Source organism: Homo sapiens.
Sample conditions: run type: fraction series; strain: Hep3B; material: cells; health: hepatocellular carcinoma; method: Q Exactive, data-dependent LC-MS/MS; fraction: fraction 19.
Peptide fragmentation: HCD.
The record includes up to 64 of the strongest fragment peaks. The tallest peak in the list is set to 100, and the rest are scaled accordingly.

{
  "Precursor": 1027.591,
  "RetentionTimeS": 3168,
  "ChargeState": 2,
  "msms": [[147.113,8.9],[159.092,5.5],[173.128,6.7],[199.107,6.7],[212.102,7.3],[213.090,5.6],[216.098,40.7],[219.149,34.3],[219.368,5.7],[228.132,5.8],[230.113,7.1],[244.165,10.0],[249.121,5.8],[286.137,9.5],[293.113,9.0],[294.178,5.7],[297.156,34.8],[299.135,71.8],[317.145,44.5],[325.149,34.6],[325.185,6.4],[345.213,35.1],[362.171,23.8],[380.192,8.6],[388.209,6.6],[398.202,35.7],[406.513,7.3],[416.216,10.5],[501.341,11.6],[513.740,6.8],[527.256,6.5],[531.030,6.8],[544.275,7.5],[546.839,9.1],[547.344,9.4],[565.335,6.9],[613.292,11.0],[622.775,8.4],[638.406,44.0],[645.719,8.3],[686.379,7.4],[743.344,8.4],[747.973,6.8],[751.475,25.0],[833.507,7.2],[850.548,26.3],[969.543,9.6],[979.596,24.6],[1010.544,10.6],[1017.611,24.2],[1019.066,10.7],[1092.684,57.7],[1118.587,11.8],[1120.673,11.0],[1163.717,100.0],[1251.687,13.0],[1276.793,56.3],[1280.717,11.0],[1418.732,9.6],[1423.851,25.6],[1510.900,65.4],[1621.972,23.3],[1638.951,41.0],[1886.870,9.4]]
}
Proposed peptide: TNTVQSFIALEVLHLQLK
Est. probability: 0.99
PTMs: none | Observed mass: 2053.167 Da
Fragment assignments: y1+ (147.113) | b2+ (216.098) | int(VQ) (228.132) | b3-H2O+ (299.135) | b3+ (317.145) | b4-H2O+ (398.202) | b4+ (416.216) | y4+ (501.341) | b5-NH3+ (527.256) | b5+ (544.275) | y9++ (546.839) | y9++ iso1 (547.344) | b6-H2O+ (613.292) | y5+ (638.406) | y6+ (751.475) | y7+ (850.548) | y8+ (979.596) | parent-NH3++ (1019.066) | y9+ (1092.684) | y10+ (1163.717) | y11+ (1276.793) | y12+ (1423.851) | y13+ (1510.900) | y14+ (1638.951)